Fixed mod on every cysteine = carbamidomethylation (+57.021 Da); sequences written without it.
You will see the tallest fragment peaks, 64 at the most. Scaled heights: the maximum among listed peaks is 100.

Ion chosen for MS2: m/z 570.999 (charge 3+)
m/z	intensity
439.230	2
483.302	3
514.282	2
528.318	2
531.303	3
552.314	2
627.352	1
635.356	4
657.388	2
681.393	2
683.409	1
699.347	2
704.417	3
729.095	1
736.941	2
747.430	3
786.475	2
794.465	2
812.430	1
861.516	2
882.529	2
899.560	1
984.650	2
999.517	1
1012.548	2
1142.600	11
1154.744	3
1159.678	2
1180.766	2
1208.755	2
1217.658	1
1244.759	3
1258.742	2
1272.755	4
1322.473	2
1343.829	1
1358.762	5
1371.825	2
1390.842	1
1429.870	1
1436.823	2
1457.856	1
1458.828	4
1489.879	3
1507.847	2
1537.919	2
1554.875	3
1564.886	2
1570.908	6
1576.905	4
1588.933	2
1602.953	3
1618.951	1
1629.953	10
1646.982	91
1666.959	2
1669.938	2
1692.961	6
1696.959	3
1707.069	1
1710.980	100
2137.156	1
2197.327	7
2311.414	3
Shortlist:
1) RLNFVRLLM(ox)LYTR | 0.90
PTMs: oxidation on M9 | Formula: C78H131N23O18S | Intensity explained: 38% | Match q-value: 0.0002 | Organism: Mus musculus | Order not shown by the fragments: L2-F4, V5-R6, Y11-R13
Fragment assignments:
y3	439.230
b4-NH3	514.282
b4	531.303
y4	552.314
y5	699.347
b6	786.475
y6	812.430
y7-CH4SO	861.516
b7-NH3	882.529
b7	899.560
b9	1159.678
b10-CH4SO	1208.755
a10	1244.759
b10	1272.755
b11-CH4SO	1371.825
y12	1554.875
p	1710.980

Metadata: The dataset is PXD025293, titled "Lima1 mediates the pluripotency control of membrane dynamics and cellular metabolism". The sample is from Mus musculus. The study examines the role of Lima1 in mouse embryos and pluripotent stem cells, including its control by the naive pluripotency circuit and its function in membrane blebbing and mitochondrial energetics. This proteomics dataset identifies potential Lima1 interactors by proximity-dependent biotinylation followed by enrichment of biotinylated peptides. The sample: treatment: proximity-dependent biotinylation of Lima1 interactors; extract: anti-biotin antibody enrichment of biotinylated peptides. Peptides were generated by digestion with trypsin. Tandem mass spectra were obtained on timsTOF Pro. Peaks come from MaxQuant's processed lists, in which most multiply charged fragments are given as 1+.